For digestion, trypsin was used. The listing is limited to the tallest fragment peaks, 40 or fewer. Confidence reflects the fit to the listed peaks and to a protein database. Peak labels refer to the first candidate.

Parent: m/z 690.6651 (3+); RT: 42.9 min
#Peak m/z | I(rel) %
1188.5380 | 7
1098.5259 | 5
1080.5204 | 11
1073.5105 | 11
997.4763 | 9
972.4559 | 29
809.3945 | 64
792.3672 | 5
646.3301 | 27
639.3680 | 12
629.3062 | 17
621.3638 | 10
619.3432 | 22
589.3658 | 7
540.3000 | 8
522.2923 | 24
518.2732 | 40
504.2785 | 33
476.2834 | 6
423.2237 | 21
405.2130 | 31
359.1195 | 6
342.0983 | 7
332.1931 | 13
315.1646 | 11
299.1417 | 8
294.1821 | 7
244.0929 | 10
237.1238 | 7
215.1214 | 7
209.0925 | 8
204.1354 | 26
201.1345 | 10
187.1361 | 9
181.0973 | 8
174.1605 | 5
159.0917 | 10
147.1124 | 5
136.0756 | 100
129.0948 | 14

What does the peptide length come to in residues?
Peptide length = 17 residues.

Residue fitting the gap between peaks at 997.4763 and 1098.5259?
The separation is 101.0496, consistent with threonine (T) at residue mass 101.0477.

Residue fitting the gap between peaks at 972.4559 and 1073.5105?
The gap comes to 101.0546. The residue that fits is threonine (T), residue mass 101.0477.

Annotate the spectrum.
147.1124: y1 +K; 204.1354: y2 +G; 332.1931: y3 +Q; 518.2732: y4 +W; 646.3301: y5 +Q; 809.3945: y6 +Y; 972.4559: y7 +Y; 1073.5105: y8 +T; 1188.5380: y9 +D; 540.3000: b5; 639.3680: b6 +V; 997.4763: b9 +DQD; 1098.5259: b10 +T; 315.1646: y3-NH3; 629.3062: y5-NH3; 792.3672: y6-NH3; 209.0925: b2-H2O; 423.2237: b4-H2O; 522.2923: b5-H2O; 621.3638: b6-H2O; 1080.5204: b10-H2O; 244.0929: int. DQ; 359.1195: int. DQD; 136.0756: immonium Y; 159.0917: immonium W

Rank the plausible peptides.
{"EPLTVVDQDTYYQWQGK": 0.99}